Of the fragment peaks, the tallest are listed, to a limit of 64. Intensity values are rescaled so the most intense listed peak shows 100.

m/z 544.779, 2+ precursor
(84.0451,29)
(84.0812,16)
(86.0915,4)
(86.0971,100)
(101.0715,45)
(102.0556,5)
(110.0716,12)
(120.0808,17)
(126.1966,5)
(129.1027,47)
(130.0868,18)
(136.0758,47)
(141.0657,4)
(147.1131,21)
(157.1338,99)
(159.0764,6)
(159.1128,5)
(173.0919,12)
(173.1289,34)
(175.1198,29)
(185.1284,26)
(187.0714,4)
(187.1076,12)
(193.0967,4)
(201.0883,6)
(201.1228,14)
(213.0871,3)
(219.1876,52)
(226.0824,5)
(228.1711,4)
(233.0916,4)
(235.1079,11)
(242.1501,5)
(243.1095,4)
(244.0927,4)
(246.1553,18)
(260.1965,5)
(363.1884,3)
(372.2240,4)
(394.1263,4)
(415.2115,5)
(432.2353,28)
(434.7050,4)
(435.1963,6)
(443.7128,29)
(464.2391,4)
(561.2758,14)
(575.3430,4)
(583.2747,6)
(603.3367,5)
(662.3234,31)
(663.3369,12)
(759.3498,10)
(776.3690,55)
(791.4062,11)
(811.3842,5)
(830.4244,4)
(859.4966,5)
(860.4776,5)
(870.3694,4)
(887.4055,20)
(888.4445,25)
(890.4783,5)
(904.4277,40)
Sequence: ALQNTEWAR
Posterior probability: 99%
Explained intensity: 55% | Bond coverage: 7 of 8 | Observed mass: 1087.543 Da
Assigned peaks: 84.0451 (E-H2O immonium) | 86.0971 (L/I immonium) | 101.0715 (Q immonium) | 102.0556 (E immonium) | 157.1338 (a2) | 175.1198 (y1) | 185.1284 (b2) | 242.1501 (int. LQ) | 243.1095 (int. QN) | 246.1553 (y2) | 415.2115 (y3-NH3) | 432.2353 (y3) | 443.7128 (y7-H2O++) | 561.2758 (y4) | 662.3234 (y5) | 759.3498 (y6-NH3) | 776.3690 (y6) | 887.4055 (y7-NH3) | 904.4277 (y7)

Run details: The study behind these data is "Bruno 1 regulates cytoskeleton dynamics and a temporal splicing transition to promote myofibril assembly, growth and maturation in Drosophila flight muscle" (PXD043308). Derived from Drosophila melanogaster. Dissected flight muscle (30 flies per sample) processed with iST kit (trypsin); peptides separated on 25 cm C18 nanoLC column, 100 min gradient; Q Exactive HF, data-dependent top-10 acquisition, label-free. Sample details: material: flight muscle. The peptides result from digestion with trypsin. Data were collected with HCD fragmentation on Q Exactive HF.